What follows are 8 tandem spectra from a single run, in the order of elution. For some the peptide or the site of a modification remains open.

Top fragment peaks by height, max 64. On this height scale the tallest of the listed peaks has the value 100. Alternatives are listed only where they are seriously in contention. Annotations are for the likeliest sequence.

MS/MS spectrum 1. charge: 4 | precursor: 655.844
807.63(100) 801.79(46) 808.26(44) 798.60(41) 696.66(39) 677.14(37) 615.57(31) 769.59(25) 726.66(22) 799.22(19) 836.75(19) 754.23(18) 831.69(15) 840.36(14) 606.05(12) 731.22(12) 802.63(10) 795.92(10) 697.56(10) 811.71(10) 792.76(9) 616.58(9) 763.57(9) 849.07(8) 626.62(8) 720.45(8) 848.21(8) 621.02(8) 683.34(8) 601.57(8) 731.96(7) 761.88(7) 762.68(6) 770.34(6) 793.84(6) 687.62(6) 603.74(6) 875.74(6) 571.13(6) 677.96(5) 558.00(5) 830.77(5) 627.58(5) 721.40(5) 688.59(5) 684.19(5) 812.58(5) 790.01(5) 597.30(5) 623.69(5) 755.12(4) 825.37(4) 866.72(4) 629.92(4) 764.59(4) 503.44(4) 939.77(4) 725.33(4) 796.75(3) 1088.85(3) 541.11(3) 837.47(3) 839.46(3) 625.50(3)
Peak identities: {"807.63": "y20 3+", "696.66": "y11 2+", "615.57": "b11 2+", "769.59": "y19 3+", "726.66": "y18 3+", "754.23": "y12 2+", "811.71": "y13 2+", "597.30": "y5", "725.33": "b7-H2O"}
Potential peptides:
  SLNEEAVKKDN[Deamidated]SVHWERPQKPK (confidence 0.80)
  SLNEEAVKKDNSVHWER[Deamidated]PQKPK (confidence 0.05)

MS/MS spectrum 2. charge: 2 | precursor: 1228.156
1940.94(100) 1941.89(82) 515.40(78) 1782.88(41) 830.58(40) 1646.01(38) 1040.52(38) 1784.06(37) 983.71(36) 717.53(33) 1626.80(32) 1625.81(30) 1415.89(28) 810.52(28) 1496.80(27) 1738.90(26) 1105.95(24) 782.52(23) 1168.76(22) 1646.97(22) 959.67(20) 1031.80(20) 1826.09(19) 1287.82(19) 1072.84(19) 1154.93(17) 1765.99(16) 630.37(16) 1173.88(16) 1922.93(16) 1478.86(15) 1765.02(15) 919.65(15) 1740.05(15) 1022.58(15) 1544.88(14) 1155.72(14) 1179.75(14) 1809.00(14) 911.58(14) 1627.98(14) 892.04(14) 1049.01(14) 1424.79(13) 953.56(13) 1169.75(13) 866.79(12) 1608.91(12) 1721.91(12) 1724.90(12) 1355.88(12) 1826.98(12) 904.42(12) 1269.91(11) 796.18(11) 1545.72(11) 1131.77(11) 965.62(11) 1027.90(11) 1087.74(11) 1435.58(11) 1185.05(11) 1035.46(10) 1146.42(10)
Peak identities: {"1940.94": "b18", "1941.89": "b18 isotope", "515.40": "y5", "1782.88": "y16", "830.58": "y8", "1646.01": "y15", "1040.52": "b10", "1784.06": "y16 isotope", "717.53": "y7", "1626.80": "b15 isotope", "1625.81": "b15", "1415.89": "y13", "810.52": "b8", "1496.80": "b14", "1738.90": "b16", "782.52": "a8", "1168.76": "b11", "1646.97": "y15 isotope", "959.67": "y9", "1826.09": "b17", "1287.82": "y12", "1072.84": "y10", "1765.99": "y16-H2O isotope", "630.37": "y6", "1173.88": "y11", "1922.93": "b18-H2O", "1478.86": "b14-H2O", "1765.02": "y16-H2O", "1740.05": "b16 isotope", "1022.58": "b10-H2O", "1544.88": "y14", "1809.00": "b17-NH3", "911.58": "b9", "892.04": "y16 2+", "1169.75": "b11 isotope", "1608.91": "b15-NH3", "1721.91": "b16-NH3", "1826.98": "b17 isotope", "1545.72": "y14 isotope", "1027.90": "y19 2+", "1185.05": "y22 2+"}
Potential peptides:
  SNTVASLHTEKNTLELSN[Deamidated]GVIVK (confidence 0.98)

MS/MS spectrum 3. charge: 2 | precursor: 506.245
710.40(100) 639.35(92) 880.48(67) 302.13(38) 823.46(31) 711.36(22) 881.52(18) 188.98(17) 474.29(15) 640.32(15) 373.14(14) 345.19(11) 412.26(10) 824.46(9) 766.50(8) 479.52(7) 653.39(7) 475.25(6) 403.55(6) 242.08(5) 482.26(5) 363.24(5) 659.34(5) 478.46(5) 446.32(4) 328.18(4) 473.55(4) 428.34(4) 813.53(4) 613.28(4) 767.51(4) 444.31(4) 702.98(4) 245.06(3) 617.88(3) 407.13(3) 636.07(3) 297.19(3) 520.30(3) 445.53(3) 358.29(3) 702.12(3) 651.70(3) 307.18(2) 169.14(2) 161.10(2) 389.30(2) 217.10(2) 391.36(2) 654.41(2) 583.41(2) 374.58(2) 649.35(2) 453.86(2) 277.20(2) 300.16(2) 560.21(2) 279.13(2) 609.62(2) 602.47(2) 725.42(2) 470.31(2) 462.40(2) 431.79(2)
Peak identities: {"710.40": "y6", "639.35": "y5", "880.48": "y8", "302.13": "b3", "823.46": "y7", "711.36": "y6 isotope", "881.52": "y8 isotope", "188.98": "b2", "474.29": "y4-H2O", "640.32": "y5 isotope", "373.14": "b4", "345.19": "y3-H2O or a4", "412.26": "y7 2+", "824.46": "y7 isotope", "363.24": "y3", "520.30": "b5", "161.10": "a2", "649.35": "b6"}
Potential peptides:
  MGLAFES[Formyl]TK (confidence 0.65)
  MGLAFEST[Formyl]K (confidence 0.25)

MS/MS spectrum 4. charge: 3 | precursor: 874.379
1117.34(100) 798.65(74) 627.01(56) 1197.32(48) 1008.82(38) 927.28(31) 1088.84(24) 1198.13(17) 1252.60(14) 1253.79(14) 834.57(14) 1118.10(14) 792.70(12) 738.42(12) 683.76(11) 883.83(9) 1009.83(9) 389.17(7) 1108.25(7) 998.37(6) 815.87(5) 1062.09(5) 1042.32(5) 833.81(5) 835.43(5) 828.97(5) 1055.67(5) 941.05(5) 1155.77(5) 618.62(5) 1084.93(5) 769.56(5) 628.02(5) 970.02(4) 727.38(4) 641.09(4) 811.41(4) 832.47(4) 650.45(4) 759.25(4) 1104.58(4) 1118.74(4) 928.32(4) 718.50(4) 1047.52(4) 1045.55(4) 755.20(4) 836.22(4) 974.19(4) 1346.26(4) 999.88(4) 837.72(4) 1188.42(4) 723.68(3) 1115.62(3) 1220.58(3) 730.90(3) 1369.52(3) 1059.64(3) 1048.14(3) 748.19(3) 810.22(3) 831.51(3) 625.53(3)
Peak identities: {"1117.34": "y20 2+", "798.65": "y21 3+", "627.01": "y11 2+", "1197.32": "y21 2+", "1008.82": "y18 2+", "927.28": "y17 2+", "1088.84": "y19 2+", "1252.60": "y11", "792.70": "y21-H2O 3+ or y21-NH3 3+", "738.42": "y6", "683.76": "y12 2+", "883.83": "y16 2+", "389.17": "b3", "1042.32": "b9", "1369.52": "b12"}
Potential peptides:
  DLC[Carbamidomethyl]GC[Carbamidomethyl]YSVSS[Formyl]VLPGC[Carbamidomethyl]AEPWNHGK (confidence 0.60)
  DLC[Carbamidomethyl]GC[Carbamidomethyl]YSVS[Formyl]SVLPGC[Carbamidomethyl]AEPWNHGK (confidence 0.25)

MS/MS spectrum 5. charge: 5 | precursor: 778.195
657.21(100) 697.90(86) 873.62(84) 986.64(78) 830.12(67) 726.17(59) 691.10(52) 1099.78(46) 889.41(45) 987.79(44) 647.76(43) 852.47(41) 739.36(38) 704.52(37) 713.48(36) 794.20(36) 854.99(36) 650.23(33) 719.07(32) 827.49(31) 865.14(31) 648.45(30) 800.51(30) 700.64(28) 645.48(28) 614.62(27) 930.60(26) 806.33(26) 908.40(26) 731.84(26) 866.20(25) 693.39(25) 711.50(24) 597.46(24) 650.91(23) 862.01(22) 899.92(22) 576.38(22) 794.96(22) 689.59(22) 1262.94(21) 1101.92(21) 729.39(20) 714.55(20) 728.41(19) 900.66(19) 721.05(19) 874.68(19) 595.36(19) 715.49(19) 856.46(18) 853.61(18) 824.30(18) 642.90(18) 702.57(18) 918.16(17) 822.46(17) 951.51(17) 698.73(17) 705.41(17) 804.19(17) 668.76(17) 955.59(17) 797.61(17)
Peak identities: {"873.62": "y9", "986.64": "y10", "830.12": "b22 3+", "1099.78": "y11", "987.79": "y10 isotope", "704.52": "b12 2+", "713.48": "b6", "827.49": "y23 3+", "865.14": "y24 3+", "700.64": "y13 2+", "1262.94": "y12", "714.55": "b6 isotope", "874.68": "y9 isotope"}
Potential peptides:
  SFVHLEPMSHELPC[Carbamidomethyl]GHTQTVQAHYILN[Deamidated]GGTLLGLK via the M+1 peak (confidence 0.85)

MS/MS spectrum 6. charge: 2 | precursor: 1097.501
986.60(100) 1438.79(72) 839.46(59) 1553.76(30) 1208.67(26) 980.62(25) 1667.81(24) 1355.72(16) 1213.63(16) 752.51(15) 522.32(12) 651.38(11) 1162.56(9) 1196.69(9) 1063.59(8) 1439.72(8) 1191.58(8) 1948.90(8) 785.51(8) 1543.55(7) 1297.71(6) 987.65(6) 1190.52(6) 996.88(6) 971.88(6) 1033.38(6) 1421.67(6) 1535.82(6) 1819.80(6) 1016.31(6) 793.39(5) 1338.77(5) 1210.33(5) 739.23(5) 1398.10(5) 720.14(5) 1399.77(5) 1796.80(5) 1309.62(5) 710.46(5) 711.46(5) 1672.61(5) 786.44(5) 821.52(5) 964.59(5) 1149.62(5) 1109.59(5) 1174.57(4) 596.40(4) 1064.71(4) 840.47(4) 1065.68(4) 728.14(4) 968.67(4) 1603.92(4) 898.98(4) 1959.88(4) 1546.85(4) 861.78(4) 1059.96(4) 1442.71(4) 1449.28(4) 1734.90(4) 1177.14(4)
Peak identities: {"986.60": "y8", "1438.79": "y12", "839.46": "y7", "1553.76": "y13", "1208.67": "b10", "980.62": "y16 2+", "1667.81": "y14", "1355.72": "b11", "1213.63": "y10", "752.51": "y6", "522.32": "y4", "651.38": "y5", "1196.69": "y10-NH3", "1439.72": "y12 isotope", "1191.58": "b10-NH3", "1948.90": "b16", "987.65": "y8 isotope", "1190.52": "b10-H2O", "1421.67": "y12-NH3", "1535.82": "y13-H2O", "1819.80": "b15", "739.23": "b6-NH3", "720.14": "y12 2+", "1796.80": "y15", "1672.61": "b14", "821.52": "y7-H2O", "1109.59": "b9", "840.47": "y7 isotope", "898.98": "y15 2+", "1959.88": "y16", "1442.71": "b12"}
Potential peptides:
  AYYENS[Formyl]PQQVFSTEFEVK (confidence 0.90)

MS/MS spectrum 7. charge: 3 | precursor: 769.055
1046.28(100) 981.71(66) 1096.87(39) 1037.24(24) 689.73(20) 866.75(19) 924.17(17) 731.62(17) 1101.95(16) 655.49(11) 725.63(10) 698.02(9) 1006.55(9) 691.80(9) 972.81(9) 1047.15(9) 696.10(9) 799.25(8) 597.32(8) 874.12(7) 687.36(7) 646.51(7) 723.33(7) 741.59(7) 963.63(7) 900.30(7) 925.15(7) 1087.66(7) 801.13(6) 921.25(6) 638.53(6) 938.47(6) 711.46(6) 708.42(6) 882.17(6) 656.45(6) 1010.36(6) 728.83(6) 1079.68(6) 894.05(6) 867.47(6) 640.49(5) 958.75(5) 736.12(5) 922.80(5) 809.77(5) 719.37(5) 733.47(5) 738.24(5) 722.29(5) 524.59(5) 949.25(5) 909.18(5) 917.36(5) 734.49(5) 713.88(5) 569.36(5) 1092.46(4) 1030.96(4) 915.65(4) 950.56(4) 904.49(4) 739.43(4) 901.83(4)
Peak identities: {"1046.28": "y18 2+", "981.71": "y17 2+", "1096.87": "y19 2+", "1037.24": "y18-H2O 2+", "689.73": "y12 2+", "866.75": "y15 2+", "924.17": "y16 2+", "731.62": "y19 3+", "698.02": "y18 3+", "1006.55": "b18-H2O 2+", "687.36": "b6", "963.63": "y8"}
Potential peptides:
  ITEN[Deamidated]DIQIALDDAKINFNEK (confidence 0.80)
  ITENDIQIALDDAKIN[Deamidated]FNEK (confidence 0.05)

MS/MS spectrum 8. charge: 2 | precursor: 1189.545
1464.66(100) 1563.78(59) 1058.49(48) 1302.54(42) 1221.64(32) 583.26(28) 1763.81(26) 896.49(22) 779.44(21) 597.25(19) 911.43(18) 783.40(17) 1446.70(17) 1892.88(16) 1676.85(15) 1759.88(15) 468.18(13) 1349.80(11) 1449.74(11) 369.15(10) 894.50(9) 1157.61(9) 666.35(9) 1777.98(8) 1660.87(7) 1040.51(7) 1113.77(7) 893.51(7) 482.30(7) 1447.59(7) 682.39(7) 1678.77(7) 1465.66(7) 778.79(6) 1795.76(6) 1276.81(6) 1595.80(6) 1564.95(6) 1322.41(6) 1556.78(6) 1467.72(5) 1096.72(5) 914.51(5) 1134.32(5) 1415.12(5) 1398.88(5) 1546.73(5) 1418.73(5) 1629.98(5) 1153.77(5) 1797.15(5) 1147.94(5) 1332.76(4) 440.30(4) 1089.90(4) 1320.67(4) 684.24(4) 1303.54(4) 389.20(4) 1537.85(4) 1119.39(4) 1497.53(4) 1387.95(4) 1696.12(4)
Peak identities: {"1464.66": "y12", "1563.78": "y13", "1058.49": "y9", "1302.54": "b11-H2O", "1221.64": "y10", "583.26": "y5", "1763.81": "y15", "896.49": "b8-H2O", "597.25": "b5-H2O", "911.43": "y8", "783.40": "y7", "1446.70": "y12-H2O", "1892.88": "y16", "1676.85": "y14", "468.18": "b4-H2O", "1349.80": "y11", "1449.74": "b12-H2O", "369.15": "b3-H2O", "894.50": "y8-NH3", "1157.61": "b10", "666.35": "y11-H2O 2+", "1040.51": "y9-H2O", "893.51": "y8-H2O", "482.30": "y4", "682.39": "y6", "1678.77": "b14-H2O", "1465.66": "y12 isotope", "1795.76": "b15", "1595.80": "b13", "1564.95": "y13 isotope", "1467.72": "b12", "914.51": "b8", "1546.73": "y13-NH3", "1320.67": "b11", "684.24": "b6-H2O"}
Potential peptides:
  EPC[Carbamidomethyl]VESLVS[Formyl]QYFQTVTDYGK (confidence 0.90)

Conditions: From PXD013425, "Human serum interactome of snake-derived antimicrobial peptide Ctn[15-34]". Source organism: Homo sapiens. enzyme=trypsin. For these measurements the instrument was LTQ Orbitrap Velos and fragmentation was done by CID. Low-resolution MS/MS; allow 0.5 m/z on fragment masses.